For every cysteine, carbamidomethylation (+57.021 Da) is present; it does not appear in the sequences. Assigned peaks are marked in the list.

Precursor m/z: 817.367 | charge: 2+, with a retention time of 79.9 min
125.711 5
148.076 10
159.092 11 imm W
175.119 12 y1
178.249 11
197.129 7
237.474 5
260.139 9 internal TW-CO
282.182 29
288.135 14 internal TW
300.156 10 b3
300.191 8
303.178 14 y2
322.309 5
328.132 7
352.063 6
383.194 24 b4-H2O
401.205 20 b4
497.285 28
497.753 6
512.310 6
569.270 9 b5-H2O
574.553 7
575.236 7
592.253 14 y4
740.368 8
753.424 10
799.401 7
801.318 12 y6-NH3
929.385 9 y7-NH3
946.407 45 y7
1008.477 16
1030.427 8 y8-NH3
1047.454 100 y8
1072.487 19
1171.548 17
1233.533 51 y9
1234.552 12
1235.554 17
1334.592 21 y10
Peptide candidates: {"ADITWTQPECEQR": "99%"}
Chemical formula: C68H104N20O25S; Intensity explained: 60%; Source protein: Fibronectin type-III domain-containing protein (let-805, Q9UB28); Taxon: Caenorhabditis elegans; Residues whose order the peaks leave open: A1-I3, Q7-E9, C10-E11

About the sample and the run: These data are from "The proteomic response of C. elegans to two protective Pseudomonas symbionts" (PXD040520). The origin of the sample is Caenorhabditis elegans. The sample: material: whole body; genotype: wild type; treatment: Escherichia coli OP50 (control); time: 12 h post L4 (young adult); medium: peptone-free medium plates. Digestion was done with trypsin. Fragmentation by HCD; spectra measured on Orbitrap Fusion Lumos.